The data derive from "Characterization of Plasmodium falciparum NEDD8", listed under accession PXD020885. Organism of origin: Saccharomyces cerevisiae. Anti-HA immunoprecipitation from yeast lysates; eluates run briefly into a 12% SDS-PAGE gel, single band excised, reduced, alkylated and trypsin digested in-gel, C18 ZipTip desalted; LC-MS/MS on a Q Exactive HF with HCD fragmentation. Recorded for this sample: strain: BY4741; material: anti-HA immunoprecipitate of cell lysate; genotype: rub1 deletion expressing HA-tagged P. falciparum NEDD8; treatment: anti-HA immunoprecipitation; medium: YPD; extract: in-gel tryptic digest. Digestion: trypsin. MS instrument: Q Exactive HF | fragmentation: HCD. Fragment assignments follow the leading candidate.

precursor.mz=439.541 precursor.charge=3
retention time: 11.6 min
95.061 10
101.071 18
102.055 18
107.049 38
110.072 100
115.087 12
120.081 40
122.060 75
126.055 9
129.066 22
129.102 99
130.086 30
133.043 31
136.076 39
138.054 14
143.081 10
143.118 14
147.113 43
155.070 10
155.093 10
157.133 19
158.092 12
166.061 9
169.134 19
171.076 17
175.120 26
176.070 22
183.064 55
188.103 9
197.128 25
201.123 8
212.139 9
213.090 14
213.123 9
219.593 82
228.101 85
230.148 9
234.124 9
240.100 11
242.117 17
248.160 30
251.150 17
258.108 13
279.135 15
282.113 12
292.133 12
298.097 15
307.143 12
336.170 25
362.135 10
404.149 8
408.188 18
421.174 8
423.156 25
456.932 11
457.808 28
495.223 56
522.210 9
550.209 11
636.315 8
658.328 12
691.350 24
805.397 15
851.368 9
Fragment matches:
| m/z | ion |
|---|---|
| 147.113 | y1 +K |
| 248.160 | y2 +T |
| 408.188 | y3 +C[Carbamidomethyl] |
| 495.223 | y4 +S |
| 691.350 | y6 +PV |
| 851.368 | y7 +C[Carbamidomethyl] |
| 129.102 | y1-H2O |
| 130.086 | y1-NH3 |
| 230.148 | y2-H2O |
| 188.103 | a2 |
| 110.072 | Imm-H |
| 133.043 | Imm-C(cam) |
Putative peptide: NTLHC[Carbamidomethyl]PVSC[Carbamidomethyl]TK (confidence 99%)
Modifications: carbamidomethylation on C5 and carbamidomethylation on C9
Cleavages seen: 6 of 10
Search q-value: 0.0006
Protein's organism: Saccharomyces cerevisiae